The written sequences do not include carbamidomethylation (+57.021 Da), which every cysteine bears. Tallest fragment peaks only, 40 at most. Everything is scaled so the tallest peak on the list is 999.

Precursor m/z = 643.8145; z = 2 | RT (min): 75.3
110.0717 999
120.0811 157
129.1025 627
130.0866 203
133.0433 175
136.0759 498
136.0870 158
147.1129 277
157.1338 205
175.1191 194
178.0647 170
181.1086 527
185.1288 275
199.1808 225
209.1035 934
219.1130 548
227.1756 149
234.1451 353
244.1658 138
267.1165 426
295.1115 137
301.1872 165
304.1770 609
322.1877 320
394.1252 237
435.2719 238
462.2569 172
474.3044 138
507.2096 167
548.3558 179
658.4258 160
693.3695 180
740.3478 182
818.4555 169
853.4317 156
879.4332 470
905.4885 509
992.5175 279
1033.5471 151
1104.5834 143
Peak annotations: {"175.1191": "y1 +R", "693.3695": "y6", "879.4332": "y8 +GE", "992.5175": "y9 +I", "295.1115": "b2 +YM", "267.1165": "a2", "136.0759": "Y immonium"}
Interpretation: YMIGEIQYGGR, highly likely
Mods: none | Elemental formula: C57H87N15O17S | Calculated monoisotopic mass: 1285.6125 Da | Precursor mass error: +1.5 ppm | Backbone bonds with an ion: 4 of 10 | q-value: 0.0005 | Protein: Dynein axonemal heavy chain 5 (Dnah5, Q8VHE6) | Residues: 4241-4251 | Organism: Mus musculus | Residues whose order the peaks leave open: Y1-M2, G4-E5, I6-G10
Probably mixed in: HALIIYDDLSK (2+), giving y1 147.1129, b2 209.1035, y2 234.1451, b3 322.1877, b4 435.2719, y4 462.2569, b5 548.3558, y6 740.3478, y7 853.4317

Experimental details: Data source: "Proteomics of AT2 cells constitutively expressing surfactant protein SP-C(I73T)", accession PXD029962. The sample comes from Mus musculus. Experimental condition: strain: C57BL/6J; material: isolated lung alveolar type 2 cells; genotype: Sftpc I73T knock-in (I73T/CreERT). Protein cleavage by trypsin. Instrument used: Q Exactive HF. Fragmentation used: HCD.